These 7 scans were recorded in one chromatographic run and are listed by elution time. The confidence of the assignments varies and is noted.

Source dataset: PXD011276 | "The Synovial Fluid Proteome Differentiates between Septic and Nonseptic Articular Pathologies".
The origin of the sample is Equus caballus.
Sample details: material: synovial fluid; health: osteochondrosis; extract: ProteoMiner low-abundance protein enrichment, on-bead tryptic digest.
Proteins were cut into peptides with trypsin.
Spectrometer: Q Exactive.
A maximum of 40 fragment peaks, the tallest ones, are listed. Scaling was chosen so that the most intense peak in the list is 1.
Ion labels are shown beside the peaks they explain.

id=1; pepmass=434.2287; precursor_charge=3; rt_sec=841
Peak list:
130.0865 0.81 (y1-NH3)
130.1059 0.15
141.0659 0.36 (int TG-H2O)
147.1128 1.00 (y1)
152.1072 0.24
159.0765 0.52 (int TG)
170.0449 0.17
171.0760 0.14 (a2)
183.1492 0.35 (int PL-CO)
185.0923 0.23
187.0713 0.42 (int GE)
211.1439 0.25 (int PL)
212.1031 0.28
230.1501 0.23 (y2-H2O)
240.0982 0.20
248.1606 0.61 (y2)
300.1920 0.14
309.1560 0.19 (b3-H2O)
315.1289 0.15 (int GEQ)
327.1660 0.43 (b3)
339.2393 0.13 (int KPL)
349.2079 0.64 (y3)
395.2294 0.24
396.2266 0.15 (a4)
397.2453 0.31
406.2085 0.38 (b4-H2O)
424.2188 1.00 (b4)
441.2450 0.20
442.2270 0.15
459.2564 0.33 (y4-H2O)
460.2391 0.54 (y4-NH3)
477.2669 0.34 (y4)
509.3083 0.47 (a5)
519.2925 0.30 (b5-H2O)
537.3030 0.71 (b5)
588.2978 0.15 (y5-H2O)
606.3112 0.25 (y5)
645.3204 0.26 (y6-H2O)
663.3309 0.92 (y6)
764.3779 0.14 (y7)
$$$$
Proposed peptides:
#1 ES(-h2o)KPLTGEQTTK (confidence 50%)
#2 E(-h2o)SKPLTGEQTTK (confidence 40%)
From protein: Fibronectin (FN1, Q28377) | Taxon: Equus caballus

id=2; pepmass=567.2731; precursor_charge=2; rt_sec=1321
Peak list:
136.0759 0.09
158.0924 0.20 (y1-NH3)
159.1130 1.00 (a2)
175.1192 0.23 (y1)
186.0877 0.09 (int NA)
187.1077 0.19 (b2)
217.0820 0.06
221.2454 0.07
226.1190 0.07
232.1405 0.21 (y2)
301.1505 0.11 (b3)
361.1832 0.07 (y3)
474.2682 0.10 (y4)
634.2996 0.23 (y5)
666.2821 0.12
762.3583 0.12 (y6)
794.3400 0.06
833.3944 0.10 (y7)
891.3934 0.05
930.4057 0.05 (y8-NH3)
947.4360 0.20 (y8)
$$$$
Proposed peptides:
#1 SVNAQC(cam)IEGR (confidence 99%)
Mods: carbamidomethylation on C6 | Precursor mass error: +1.9 ppm | Intensity explained: 85% | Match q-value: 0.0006 | From protein: Thrombospondin-4 (THBS4, F7E0P3) | Taxon: Equus caballus

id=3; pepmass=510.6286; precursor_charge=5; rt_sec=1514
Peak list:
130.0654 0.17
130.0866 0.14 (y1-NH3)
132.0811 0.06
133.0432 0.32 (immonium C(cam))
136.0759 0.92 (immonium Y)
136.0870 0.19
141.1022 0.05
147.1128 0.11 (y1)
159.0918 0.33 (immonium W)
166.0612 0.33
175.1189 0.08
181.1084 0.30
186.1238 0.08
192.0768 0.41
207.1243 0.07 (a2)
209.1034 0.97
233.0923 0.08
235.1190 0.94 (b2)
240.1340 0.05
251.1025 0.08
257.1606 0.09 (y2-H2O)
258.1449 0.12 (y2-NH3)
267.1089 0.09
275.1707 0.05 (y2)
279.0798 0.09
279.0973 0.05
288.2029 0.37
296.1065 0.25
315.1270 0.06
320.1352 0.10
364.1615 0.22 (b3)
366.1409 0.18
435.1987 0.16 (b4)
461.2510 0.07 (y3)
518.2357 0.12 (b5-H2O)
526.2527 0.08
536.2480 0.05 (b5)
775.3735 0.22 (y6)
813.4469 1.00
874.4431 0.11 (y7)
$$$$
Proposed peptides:
#1 PHEATC(cam)YDDGKTYHVGEQWQK (confidence 90%)
Mods: carbamidomethylation on C6 | Precursor mass error: -0.4 ppm | Intensity explained: 44% | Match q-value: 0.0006 | From protein: Fibronectin (FN1, Q28377) | Taxon: Equus caballus

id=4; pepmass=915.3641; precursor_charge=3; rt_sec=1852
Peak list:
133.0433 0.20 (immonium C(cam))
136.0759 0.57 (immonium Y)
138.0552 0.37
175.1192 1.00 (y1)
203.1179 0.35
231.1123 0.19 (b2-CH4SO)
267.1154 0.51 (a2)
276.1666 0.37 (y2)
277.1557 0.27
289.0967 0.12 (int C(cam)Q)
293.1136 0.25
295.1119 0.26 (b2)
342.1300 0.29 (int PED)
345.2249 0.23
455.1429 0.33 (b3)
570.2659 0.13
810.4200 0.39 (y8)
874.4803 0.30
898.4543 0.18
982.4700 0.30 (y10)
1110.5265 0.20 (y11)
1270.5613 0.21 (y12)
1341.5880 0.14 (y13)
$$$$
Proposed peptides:
#1 M(ox)FC(cam)AGYDSNPEDAC(cam)QGDSGGPHVTR (confidence 90%)
Mods: oxidation on M1, carbamidomethylation on C3 and carbamidomethylation on C14 | Precursor mass error: +0.3 ppm | Intensity explained: 71% | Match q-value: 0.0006 | From protein: Coagulation factor X (F10, F6TDH5) | Taxon: Equus caballus

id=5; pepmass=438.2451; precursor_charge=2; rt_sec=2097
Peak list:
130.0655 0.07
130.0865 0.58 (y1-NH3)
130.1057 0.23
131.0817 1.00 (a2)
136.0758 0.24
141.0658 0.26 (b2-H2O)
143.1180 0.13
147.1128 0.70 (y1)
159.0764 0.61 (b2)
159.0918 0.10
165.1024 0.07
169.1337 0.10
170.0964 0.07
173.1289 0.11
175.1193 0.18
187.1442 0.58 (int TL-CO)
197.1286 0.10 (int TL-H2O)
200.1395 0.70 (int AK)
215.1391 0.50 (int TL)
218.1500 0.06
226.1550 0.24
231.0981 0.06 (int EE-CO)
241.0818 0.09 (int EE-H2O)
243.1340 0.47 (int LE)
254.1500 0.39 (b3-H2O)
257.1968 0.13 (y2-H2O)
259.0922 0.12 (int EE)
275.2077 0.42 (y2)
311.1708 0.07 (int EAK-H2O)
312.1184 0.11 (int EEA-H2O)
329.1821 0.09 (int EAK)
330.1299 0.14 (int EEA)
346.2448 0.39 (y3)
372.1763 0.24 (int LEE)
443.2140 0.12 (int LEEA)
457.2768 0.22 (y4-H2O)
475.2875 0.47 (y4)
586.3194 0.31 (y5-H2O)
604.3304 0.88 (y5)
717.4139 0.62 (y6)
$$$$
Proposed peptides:
#1 GTLEEAKK (confidence 99%)
Mods: none | Precursor mass error: -0.4 ppm | Intensity explained: 86% | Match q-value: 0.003 | From protein: Clusterin (CLU, Q29482) | Taxon: Equus caballus

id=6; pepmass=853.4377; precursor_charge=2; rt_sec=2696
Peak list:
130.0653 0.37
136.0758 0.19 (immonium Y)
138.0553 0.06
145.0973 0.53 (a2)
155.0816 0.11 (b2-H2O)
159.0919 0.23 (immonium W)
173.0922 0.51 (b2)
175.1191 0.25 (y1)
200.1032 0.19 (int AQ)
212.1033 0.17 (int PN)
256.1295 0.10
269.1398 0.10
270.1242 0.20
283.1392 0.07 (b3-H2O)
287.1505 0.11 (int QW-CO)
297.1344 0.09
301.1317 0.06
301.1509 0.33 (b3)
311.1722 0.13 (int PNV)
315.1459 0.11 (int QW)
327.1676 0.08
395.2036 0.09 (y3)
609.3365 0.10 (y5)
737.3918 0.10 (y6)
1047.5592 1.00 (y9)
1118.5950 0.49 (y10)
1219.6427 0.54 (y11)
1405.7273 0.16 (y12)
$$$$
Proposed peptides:
#1 TAQWTAPNVQLTGYR (confidence 99%)
Mods: none | Precursor mass error: +1.5 ppm | Intensity explained: 84% | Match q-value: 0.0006 | From protein: Fibronectin (FN1, Q28377) | Taxon: Equus caballus

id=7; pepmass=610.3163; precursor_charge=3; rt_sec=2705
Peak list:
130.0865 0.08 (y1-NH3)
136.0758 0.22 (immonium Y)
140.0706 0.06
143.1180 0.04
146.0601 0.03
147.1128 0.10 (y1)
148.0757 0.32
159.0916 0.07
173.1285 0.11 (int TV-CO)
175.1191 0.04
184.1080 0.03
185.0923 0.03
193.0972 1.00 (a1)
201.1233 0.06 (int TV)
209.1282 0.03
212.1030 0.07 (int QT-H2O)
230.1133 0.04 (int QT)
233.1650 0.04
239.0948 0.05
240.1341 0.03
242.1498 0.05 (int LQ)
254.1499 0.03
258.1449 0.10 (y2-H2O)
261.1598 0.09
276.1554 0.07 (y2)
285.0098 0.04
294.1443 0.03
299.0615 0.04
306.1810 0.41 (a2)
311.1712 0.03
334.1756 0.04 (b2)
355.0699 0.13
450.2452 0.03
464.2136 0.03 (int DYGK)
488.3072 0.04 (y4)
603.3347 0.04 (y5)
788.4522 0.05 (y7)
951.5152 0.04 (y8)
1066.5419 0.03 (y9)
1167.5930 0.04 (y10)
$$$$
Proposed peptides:
#1 (cam)-YLQTVTDYGKDLVEK (confidence 70%)